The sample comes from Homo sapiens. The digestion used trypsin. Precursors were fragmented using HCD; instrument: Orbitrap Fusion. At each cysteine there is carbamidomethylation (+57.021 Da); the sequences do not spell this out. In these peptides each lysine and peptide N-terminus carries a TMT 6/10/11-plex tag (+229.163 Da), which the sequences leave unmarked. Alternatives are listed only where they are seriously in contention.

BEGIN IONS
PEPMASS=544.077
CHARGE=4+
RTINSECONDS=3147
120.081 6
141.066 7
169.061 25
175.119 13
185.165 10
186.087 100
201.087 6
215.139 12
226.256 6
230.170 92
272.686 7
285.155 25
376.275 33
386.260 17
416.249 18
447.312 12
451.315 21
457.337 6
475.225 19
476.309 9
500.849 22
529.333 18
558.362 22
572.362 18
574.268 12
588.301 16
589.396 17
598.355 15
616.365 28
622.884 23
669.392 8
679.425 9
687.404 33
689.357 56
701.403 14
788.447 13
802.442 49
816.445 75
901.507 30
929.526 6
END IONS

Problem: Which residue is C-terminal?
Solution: Lysine, K.

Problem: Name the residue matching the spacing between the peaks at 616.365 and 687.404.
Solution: Here the gap is 71.039, a match for alanine (A) with its residue mass of 71.037.

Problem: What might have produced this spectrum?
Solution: WLSAEIEDVKPAK (99%)

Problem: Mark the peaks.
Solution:
* 230.170 = intact tag
* 272.686 = y3(2+)
* 376.275 = y1
* 416.249 = b1
* 447.312 = y2
* 451.315 = y4(2+)
* 500.849 = y5(2+)
* 529.333 = b2
* 558.362 = y6(2+)
* 572.362 = int. DVK
* 598.355 = b3-H2O
* 616.365 = b3
* 622.884 = y7(2+)
* 669.392 = b4-H2O
* 679.425 = y8(2+)
* 687.404 = b4
* 701.403 = int. EDVK
* 788.447 = a5
* 816.445 = b5
* 929.526 = b6

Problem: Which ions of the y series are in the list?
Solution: y1, y2, y3, y4, y5, y6, y7 and y8.

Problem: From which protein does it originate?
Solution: NADH dehydrogenase [ubiquinone] 1 alpha subcomplex subunit 9, mitochondrial (NDUFA9, Q16795), residues 361 to 373.

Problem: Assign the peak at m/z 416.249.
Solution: The ion observed at m/z 416.249 is b1. It represents the first residue (W), charge 1+.

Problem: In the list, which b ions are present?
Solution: b1, b2, b3, b4, b5 and b6.